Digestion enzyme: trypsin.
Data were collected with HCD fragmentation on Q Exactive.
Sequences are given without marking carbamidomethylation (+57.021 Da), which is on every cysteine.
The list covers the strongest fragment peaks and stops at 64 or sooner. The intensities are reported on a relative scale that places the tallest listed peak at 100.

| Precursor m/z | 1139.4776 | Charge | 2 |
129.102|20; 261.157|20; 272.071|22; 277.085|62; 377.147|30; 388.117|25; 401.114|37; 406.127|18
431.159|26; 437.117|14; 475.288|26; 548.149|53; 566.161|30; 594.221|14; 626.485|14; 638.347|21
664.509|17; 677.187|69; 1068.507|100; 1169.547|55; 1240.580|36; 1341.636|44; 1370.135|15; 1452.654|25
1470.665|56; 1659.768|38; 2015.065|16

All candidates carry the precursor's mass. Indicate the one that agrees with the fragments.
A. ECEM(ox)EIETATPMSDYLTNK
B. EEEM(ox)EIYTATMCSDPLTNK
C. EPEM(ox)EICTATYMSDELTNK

A, i.e. ECEM(ox)EIETATPMSDYLTNK.

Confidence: 99%
Ion assignments: 129.102 y_1-H2O+ | 261.157 y_2+ | 272.071 b_2-H2O+ | 277.085 int. EM(ox) | 388.117 int. EM(ox)E-H2O | 401.114 b_3-H2O+ | 406.127 int. EM(ox)E | 431.159 int. PMSD | 437.117 int. CEM(ox) | 475.288 y_4+ | 548.149 b_4-H2O+ | 566.161 b_4+ | 594.221 int. PMSDY | 638.347 y_5+ | 677.187 b_5-H2O+ | 1068.507 y_9+ | 1169.547 y_10+ | 1240.580 y_11+ | 1341.636 y_12+ | 1452.654 y_13-H2O+ | 1470.665 y_13+